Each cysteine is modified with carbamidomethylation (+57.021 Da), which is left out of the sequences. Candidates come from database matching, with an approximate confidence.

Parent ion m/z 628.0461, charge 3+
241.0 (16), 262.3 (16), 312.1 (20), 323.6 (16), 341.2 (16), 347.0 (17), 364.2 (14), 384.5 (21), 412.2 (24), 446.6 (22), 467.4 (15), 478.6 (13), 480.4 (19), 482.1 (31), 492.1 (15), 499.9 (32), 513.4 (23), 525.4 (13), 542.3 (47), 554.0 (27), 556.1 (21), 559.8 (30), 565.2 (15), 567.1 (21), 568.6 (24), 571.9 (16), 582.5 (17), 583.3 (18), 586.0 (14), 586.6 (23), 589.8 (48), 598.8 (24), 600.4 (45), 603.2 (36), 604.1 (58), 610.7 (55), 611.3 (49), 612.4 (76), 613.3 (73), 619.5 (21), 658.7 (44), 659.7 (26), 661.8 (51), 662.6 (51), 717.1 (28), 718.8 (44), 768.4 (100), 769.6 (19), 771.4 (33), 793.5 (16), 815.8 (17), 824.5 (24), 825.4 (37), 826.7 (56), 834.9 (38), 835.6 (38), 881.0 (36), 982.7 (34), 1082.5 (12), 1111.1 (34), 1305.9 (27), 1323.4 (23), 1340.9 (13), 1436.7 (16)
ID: VLESLPLEETLVIVISK (prob. 90%)
Calculated mass: 1881.1074 Da
Share of listed intensity explained: 20%
From protein: Glucose-6-phosphate isomerase (pgi, B2UNS2)
Protein positions: 154-170
Species: Akkermansia muciniphila
Measured neutral mass: 1881.116 Da
Residues the ladder does not order: V1-L2, E3-L5, P6-L11, V12-I13, S16-K17
Labelled peaks:
y3 347.0
b5 542.3
y6 658.7
b13^2+ 718.8
b14^2+ 768.4
y7 or y14^2+ 771.4
b15^2+ 825.4
y15^2+ 835.6
y12 1340.9
b13 1436.7

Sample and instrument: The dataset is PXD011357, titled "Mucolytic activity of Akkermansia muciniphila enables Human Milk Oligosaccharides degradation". Derived from Akkermansia muciniphila ATCC BAA-835. Sample details: strain: Muc T (ATCC BAA-835); material: cells; genotype: wild type; medium: basal medium with 0.5% purified mucin; time: 15 h. Proteins were proteolysed with trypsin. Tandem mass spectra were obtained on LTQ Orbitrap by means of CID fragmentation. MS2 resolution: low (0.5 m/z tolerance).